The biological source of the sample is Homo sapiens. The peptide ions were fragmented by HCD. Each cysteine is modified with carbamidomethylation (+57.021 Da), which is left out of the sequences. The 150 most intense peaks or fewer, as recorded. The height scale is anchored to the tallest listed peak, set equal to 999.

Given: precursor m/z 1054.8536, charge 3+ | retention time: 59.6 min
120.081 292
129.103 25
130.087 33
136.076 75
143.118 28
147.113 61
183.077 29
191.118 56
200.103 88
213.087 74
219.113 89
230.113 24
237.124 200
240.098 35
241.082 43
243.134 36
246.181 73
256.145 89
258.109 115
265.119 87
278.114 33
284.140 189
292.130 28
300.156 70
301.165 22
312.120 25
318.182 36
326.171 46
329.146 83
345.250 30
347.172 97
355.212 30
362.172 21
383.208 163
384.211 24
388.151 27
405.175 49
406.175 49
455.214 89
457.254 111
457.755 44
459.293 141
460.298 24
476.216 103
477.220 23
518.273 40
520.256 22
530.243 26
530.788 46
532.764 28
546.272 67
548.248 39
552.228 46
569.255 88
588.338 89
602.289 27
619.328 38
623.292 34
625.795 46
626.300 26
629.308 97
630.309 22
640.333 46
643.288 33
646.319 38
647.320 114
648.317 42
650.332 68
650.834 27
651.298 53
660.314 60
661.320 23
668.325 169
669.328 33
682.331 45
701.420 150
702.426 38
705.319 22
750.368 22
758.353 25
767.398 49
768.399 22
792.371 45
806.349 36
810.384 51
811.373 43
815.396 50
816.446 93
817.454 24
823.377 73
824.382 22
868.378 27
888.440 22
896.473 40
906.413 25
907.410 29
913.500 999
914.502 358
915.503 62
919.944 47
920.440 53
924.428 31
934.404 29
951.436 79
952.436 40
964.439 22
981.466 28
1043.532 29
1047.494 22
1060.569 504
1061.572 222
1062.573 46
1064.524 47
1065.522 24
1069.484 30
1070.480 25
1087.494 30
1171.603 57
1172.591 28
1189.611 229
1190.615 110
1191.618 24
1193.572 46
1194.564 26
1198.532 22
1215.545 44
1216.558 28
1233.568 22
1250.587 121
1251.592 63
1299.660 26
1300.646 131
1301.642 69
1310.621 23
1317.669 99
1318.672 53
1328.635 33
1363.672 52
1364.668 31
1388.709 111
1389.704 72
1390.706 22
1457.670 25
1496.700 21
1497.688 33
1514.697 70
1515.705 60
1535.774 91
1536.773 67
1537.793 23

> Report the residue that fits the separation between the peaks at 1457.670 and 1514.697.
The interval measures 57.027 and matches glycine (G), residue mass 57.021.

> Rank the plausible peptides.
TYPWVYNYQLEGIFAQEFPDLENVVK
Certainty: 99%

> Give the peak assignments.
120.081 imm(F), 129.103 y1-H2O+, 130.087 y1-NH3+, 136.076 imm(Y), 147.113 y1+, 191.118 internal FA-CO, 200.103 internal AQ, 213.087 internal PD, 219.113 internal FA, 230.113 internal QE-CO, 237.124 a2+, 240.098 internal QE-H2O, 243.134 internal LE, 246.181 y2+, 256.145 internal PW-CO, 258.109 internal QE, 265.119 b2+, 278.114 internal YN, 284.140 internal PW, 292.130 internal YQ, 300.156 internal LEG, 318.182 internal GIF, 326.171 internal PDL, 329.146 internal AQE, 345.250 y3+, 347.172 internal FAQ, 362.172 b3+, 383.208 internal PWV, 384.211 internal PWV 13C, 405.175 internal QEF, 406.175 internal NYQ, 455.214 internal PDLE, 457.254 y8++, 457.755 y8++ 13C, 459.293 y4+, 460.298 y4+ 13C, 476.216 internal FAQE, 477.220 internal FAQE 13C, 520.256 a4+, 530.243 b4-H2O+, 530.788 y9++, 546.272 internal YPWV, 548.248 b4+, 569.255 internal PDLEN, 588.338 y5+, 619.328 a5+, 629.308 b5-H2O+, 630.309 b5-H2O+ 13C, 647.320 b5+, 648.317 b5+ 13C, 650.332 y11-H2O++, 650.834 y11-H2O++ 13C, 660.314 internal PWVYN, 661.320 internal PWVYN 13C, 668.325 internal PDLENV, 669.328 internal PDLENV 13C, 701.420 y6+, 702.426 y6+ 13C, 792.371 b6-H2O+, 810.384 b6+, 816.446 y7+, 817.454 y7+ 13C, 823.377 internal PWVYNY, 824.382 internal PWVYNY 13C, 896.473 y8-NH3+, 906.413 b7-H2O+, 913.500 y8+, 914.502 y8+ 13C, 915.503 y8+ 13C2, 924.428 b7+, 1043.532 y9-NH3+, 1060.569 y9+, 1061.572 y9+ 13C, 1062.573 y9+ 13C2, 1069.484 b8-H2O+, 1070.480 b8-H2O+ 13C, 1087.494 b8+, 1171.603 y10-H2O+, 1172.591 y10-NH3+, 1189.611 y10+, 1190.615 y10+ 13C, 1191.618 y10+ 13C2, 1198.532 b9-NH3+, 1215.545 b9+, 1216.558 b9+ 13C, 1299.660 y11-H2O+, 1300.646 y11-NH3+, 1301.642 y11-NH3+ 13C, 1310.621 b10-H2O+, 1317.669 y11+, 1318.672 y11+ 13C, 1328.635 b10+, 1388.709 y12+, 1389.704 y12+ 13C, 1390.706 y12+ 13C2, 1457.670 b11+, 1514.697 b12+, 1515.705 b12+ 13C, 1535.774 y13+, 1536.773 y13+ 13C

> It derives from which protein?
Deoxyribonuclease-2-alpha (DNASE2, O00115), residues 177 to 202.

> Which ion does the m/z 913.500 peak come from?
The annotation at m/z 913.500 is y8+, which stands for the last 8 residues (PDLENVVK), charge 1+.

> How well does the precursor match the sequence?
With a calculated m/z of 1054.8535, the error comes to +0.1 ppm.

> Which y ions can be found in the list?
y1, y2, y3, y4, y5, y6, y7, y8, y9, y10, y11, y12 and y13.